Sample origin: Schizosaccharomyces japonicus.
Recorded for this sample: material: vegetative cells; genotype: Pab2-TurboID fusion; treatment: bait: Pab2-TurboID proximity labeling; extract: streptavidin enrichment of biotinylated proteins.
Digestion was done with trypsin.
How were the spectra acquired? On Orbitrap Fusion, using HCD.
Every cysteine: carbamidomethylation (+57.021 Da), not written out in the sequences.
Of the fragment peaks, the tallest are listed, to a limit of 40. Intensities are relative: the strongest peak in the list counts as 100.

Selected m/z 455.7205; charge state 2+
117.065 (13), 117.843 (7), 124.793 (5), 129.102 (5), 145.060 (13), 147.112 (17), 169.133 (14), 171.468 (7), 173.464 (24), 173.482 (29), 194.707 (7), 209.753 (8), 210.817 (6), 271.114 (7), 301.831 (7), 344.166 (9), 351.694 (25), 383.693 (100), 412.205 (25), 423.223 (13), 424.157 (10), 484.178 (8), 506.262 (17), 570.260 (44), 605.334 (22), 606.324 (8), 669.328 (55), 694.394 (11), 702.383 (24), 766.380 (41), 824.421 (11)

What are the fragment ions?
mz,ion
147.11,y(1) +K
423.22,y(3) +FE
570.26,y(4) +M(ox)
669.33,y(5) +V
766.38,y(6) +P
383.69,y(6)(2+)
412.21,y(7)(2+) +G
145.06,b(2) +SG
129.10,y(1)-H2O
506.26,y(4)-CH4SO
702.38,y(6)-CH4SO
351.69,y(6)-CH4SO(2+)
117.07,a(2)
344.17,internal PVM(ox)

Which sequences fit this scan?
SGPVM(ox)FEK
Confidence in the match: very high